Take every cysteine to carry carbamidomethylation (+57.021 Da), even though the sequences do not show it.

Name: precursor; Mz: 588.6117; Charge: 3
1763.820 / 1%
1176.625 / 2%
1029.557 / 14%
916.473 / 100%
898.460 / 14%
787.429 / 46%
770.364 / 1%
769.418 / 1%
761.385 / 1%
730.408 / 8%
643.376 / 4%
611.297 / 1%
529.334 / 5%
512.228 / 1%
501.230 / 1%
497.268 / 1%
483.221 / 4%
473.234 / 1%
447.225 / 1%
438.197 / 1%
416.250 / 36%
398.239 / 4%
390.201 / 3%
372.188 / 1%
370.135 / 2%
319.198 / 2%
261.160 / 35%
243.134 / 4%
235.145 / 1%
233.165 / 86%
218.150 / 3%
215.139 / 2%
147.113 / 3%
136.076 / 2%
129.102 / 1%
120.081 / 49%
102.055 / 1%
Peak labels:
- 120.081: imm(F)
- 147.113: y1
- 1763.820: parent
- 512.228: b4
- 102.055: imm(E)
- 611.297: b5
- 129.102: y1-H2O
Match: HM[Oxidation]NLVLGDCEEFRK
ID confidence: 40%
Close rivals: none close

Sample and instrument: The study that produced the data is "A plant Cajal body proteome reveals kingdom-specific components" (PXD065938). The sample was prepared from Nicotiana benthamiana. The sample: material: leaf nuclear fractions and isolated Cajal bodies; extract: fluorescence-activated sorted nuclei and particles, crosslink reversed; method: label-free, Orbitrap Exploris 480, top20 HCD; pooled peak list. Digestion protease: trypsin. Fragment m/z values are singly charged equivalents where a charge could be assigned, and as recorded otherwise.